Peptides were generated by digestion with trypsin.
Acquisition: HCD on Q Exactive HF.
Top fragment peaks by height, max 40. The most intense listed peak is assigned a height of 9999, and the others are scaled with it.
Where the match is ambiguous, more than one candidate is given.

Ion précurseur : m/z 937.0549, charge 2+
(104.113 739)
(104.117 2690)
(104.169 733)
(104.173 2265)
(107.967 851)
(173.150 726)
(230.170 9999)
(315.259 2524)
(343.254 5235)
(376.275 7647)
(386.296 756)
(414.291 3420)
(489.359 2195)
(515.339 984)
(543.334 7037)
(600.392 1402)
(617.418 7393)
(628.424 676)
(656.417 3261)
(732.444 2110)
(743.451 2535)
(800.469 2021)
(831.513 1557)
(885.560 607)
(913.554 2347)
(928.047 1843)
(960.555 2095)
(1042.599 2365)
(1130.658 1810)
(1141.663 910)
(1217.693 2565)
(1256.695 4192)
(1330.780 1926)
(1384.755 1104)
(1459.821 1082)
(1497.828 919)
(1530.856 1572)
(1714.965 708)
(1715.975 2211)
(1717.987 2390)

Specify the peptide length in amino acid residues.
13 amino acid residues.

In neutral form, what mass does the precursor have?
1872.095 Da; that is (m/z − 1.00728) times 2.

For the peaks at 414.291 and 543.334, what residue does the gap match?
The gap equals 129.043 and corresponds to glutamate (E), which has a residue mass of 129.043.

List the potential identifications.
[TMT6plex]-LAELSGIEVDQIK[TMT6plex] - almost certain, 99%

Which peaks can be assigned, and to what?
ion	m/z
cleaved tag	230.170
a1	315.259
b1	343.254
y1	376.275
a2	386.296
b2	414.291
y2	489.359
a3	515.339
b3	543.334
y3-NH3	600.392
y3	617.418
a4	628.424
b4	656.417
y4	732.444
b5	743.451
b6	800.469
y5	831.513
a7	885.560
b7	913.554
p-H2O^2	928.047
y6	960.555
b8	1042.599
y8	1130.658
b9	1141.663
y9	1217.693
b10	1256.695
y10	1330.780
b11	1384.755
y11	1459.821
b12	1497.828
y12	1530.856

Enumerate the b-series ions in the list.
b1, b2, b3, b4, b5, b6, b7, b8, b9, b10, b11 and b12.

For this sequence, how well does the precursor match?
We calculate m/z 937.0560, so the error is -1.1 ppm.

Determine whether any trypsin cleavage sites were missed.
None were missed.